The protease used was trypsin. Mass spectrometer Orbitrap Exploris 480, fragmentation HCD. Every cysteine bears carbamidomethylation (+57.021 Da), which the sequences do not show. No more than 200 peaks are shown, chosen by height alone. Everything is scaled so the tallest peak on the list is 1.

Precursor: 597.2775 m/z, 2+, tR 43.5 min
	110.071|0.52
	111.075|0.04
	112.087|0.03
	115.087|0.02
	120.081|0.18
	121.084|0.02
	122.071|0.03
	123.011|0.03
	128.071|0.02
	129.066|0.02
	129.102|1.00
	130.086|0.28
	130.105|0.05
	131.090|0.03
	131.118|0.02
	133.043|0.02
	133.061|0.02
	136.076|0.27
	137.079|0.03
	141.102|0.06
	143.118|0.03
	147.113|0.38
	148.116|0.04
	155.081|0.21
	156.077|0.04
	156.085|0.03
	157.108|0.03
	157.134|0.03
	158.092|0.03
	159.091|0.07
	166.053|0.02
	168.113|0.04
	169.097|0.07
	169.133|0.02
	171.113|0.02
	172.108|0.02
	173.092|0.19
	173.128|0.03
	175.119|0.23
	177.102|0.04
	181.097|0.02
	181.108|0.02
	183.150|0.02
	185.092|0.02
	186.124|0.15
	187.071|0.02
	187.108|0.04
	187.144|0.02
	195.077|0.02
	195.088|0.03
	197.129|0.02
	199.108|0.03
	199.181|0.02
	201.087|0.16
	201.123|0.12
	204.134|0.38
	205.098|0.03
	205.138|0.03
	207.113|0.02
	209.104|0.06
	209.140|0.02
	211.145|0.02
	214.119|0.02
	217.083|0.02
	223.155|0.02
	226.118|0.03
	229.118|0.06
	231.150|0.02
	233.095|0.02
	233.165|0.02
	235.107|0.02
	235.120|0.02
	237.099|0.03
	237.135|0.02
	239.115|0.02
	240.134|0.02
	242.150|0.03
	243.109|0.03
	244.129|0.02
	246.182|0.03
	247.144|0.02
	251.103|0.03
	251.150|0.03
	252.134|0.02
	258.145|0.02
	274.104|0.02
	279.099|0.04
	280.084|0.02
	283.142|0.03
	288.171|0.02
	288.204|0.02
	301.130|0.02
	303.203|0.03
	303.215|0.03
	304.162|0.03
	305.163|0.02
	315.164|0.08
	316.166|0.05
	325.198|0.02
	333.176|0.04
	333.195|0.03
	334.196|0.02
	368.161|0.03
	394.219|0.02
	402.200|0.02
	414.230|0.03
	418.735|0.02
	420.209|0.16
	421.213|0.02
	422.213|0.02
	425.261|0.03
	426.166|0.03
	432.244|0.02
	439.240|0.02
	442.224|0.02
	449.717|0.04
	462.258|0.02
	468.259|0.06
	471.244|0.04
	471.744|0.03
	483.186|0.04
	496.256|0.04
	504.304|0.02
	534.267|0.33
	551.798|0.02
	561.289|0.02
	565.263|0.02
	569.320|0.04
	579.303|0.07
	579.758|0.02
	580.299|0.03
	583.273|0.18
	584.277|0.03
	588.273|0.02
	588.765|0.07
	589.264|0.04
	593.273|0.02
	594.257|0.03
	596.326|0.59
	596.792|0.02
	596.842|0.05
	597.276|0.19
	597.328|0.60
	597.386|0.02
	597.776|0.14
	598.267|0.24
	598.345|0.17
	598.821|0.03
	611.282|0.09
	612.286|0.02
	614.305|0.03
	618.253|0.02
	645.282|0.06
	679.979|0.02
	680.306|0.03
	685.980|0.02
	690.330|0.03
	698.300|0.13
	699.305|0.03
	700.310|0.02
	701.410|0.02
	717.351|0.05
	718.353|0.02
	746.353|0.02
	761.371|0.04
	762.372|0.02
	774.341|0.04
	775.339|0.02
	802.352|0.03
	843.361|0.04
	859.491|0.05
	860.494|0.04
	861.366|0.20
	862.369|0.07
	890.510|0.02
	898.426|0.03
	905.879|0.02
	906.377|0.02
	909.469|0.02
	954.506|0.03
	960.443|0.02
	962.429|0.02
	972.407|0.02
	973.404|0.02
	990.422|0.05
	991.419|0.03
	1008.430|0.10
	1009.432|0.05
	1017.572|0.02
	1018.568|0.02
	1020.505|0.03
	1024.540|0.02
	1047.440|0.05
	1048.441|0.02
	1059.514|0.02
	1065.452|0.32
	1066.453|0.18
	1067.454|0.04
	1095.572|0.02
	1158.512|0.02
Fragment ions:
129.102	y1-H2O
204.134	y2
147.113	y1
1065.452	y9
130.086	y1-NH3
136.076	imm. Y
597.276	precursor++
583.273	y5
1066.453	y9 isotope
120.081	imm. F
420.209	y4
186.124	b2
597.776	precursor++ isotope
698.300	y6
1008.430	y8
611.282	b5
315.164	y3-H2O
169.097	b2-NH3
588.765	precursor-NH3++
468.259	a4
990.422	b8
1009.432	y8 isotope
130.105	y1-H2O isotope
1047.440	b9
333.176	y3
589.264	precursor-NH3++ isotope
1067.454	y9 2nd isotope
483.186	internal GFYD
774.341	b6
148.116	y1 isotope
187.108	y2-NH3
496.256	b4
177.102	internal GF-CO
168.113	b2-H2O
279.099	internal YD
843.361	b7-H2O
584.277	y5 isotope
205.138	y2 isotope
426.166	internal FYD
251.103	internal YS
991.419	b8 isotope
137.079	imm. Y isotope
594.257	b5-NH3
333.195	b3
205.098	internal GF
368.161	internal GFY
699.305	y6 isotope
131.090	y1-NH3 isotope
402.200	y4-H2O
187.071	internal EG
565.263	y5-H2O
962.429	a8
746.353	a6
972.407	b8-H2O
121.084	imm. F isotope
421.213	y4 isotope
612.286	b5 isotope
775.339	b6 isotope
588.273	precursor-H2O++
973.404	b8-H2O isotope
1048.441	b9 isotope
217.083	internal SE
274.104	internal SEG
593.273	b5-H2O
Possible sequences:
  KGFYDYSEGK [confident]
Calculated monoisotopic mass: 1192.5401 Da; Error: +0.3 ppm; Intensity explained: 46%; Backbone bonds with an ion: 9 of 9; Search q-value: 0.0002; Observed mass: 1192.540 Da; Residues whose order the peaks leave open: none